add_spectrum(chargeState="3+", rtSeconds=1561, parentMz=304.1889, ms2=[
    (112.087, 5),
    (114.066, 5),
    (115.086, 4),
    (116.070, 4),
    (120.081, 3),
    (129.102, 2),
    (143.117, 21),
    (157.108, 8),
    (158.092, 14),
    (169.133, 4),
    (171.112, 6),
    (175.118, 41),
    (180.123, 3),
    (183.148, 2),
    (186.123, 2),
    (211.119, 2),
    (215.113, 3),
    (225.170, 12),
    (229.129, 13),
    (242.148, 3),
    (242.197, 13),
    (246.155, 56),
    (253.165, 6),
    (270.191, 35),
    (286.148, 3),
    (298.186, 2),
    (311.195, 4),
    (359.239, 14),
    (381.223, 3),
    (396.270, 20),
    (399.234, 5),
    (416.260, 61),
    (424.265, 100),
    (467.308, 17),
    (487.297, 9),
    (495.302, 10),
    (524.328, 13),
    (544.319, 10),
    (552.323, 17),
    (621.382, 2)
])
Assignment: RLPGAGLAR
Confidence in the match: high, 99%
Modified residues: none
Explained intensity: 90%
Cleavages seen: 7 of 8
From protein: 2-oxoisovalerate dehydrogenase subunit beta, mitochondrial (BCKDHB, P21953)
Taxon: Homo sapiens
Measured neutral mass: 909.545 Da
Residues whose order the peaks leave open: R1-L2
Fragment ions: 175.118 = y1, 246.155 = y2, 359.239 = y3, 180.123 = y3++, 416.260 = y4, 487.297 = y5, 544.319 = y6, 270.191 = b2, 424.265 = b4, 495.302 = b5, 552.323 = b6, 157.108 = y1-H2O, 158.092 = y1-NH3, 229.129 = y2-NH3, 399.234 = y4-NH3, 253.165 = b2-NH3, 242.197 = a2, 396.270 = a4, 467.308 = a5, 524.328 = a6, 298.186 = p-H2O+++, 143.117 = internal-GL-CO, 171.112 = internal-GL, 242.148 = internal-AGL, 112.087 = R-NH3 immonium

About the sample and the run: organism=Homo sapiens. For digestion, trypsin was used. Fragmented using HCD.